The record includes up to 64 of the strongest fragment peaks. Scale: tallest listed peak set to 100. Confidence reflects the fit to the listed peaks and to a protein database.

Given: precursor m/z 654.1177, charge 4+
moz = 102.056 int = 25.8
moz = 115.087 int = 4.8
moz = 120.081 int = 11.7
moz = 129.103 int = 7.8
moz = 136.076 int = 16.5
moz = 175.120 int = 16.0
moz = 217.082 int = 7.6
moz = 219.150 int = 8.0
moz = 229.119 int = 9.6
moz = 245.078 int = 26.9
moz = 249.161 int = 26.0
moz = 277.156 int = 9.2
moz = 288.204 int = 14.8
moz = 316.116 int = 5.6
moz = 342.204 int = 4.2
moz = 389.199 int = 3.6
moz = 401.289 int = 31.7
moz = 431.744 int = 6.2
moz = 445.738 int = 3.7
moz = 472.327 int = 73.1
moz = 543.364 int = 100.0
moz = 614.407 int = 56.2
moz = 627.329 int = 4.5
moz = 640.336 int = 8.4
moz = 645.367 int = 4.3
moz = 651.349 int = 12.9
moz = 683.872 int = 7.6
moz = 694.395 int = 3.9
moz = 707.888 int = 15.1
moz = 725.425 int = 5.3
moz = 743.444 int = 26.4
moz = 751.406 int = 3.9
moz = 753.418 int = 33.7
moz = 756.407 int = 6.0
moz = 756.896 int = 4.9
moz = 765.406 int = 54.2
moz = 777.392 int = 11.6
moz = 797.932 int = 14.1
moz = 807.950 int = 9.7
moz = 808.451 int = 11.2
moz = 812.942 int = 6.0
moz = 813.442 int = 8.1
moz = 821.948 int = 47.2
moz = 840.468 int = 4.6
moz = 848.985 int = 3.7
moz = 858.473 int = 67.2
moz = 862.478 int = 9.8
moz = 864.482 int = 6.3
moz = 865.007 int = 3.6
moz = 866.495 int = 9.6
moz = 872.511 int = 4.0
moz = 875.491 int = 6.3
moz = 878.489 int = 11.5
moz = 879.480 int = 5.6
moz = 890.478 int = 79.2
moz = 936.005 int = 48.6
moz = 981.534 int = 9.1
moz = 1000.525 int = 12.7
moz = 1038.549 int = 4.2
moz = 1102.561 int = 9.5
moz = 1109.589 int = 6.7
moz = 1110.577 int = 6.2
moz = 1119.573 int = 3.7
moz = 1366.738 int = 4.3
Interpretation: YITDRQLPDKAIDLIDEAAALIR (very high)
Calculated mass: 2612.4174 Da | Share of listed intensity explained: 81% | Cleavages seen: 16 of 22 | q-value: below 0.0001 | From protein: Chaperone protein ClpB (clpB, Q72AW6) | Residues: 385-407 | Precursor neutral mass: 2612.442 Da | Residues the ladder does not order: Y1-I2, T3-Q6, P8-D9, K10-A11
Peak annotations:
| m/z | ion |
|---|---|
| 175.120 | y(1) |
| 288.204 | y(2) |
| 401.289 | y(3) |
| 472.327 | y(4) |
| 543.364 | y(5) |
| 614.407 | y(6) |
| 743.444 | y(7) |
| 858.473 | y(8) |
| 277.156 | b(2) |
| 777.392 | b(6) |
| 389.199 | b(6)^2 |
| 890.478 | b(7) |
| 445.738 | b(7)^2 |
| 1102.561 | b(9) |
| 651.349 | b(11)^2 |
| 707.888 | b(12)^2 |
| 765.406 | b(13)^2 |
| 821.948 | b(14)^2 |
| 878.489 | b(15)^2 |
| 936.005 | b(16)^2 |
| 1000.525 | b(17)^2 |
| 840.468 | y(8)-H2O |
| 756.407 | b(13)-H2O^2 |
| 756.896 | b(13)-NH3^2 |
| 812.942 | b(14)-H2O^2 |
| 249.161 | a(2) |
| 862.478 | a(7) |
| 217.082 | internal TD |
| 229.119 | internal ID |
| 245.078 | internal DE |
| 316.116 | internal DEA |
| 342.204 | internal IDL |
| 640.336 | internal PDKAID |
| 102.056 | E immonium |
| 136.076 | Y immonium |
| 813.442 | b(14)-H2O^2 13C |

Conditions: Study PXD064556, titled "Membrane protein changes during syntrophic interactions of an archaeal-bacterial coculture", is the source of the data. Species in the dataset: Nitratidesulfovibrio vulgaris str. Hildenborough and Methanococcus maripaludis S2. The sample: material: whole cells; medium: CCMA medium, anaerobic, 37 °C; time: stationary phase. The proteins underwent trypsin digestion. The measurements used Orbitrap Exploris 480 as the mass spectrometer and HCD for fragmentation.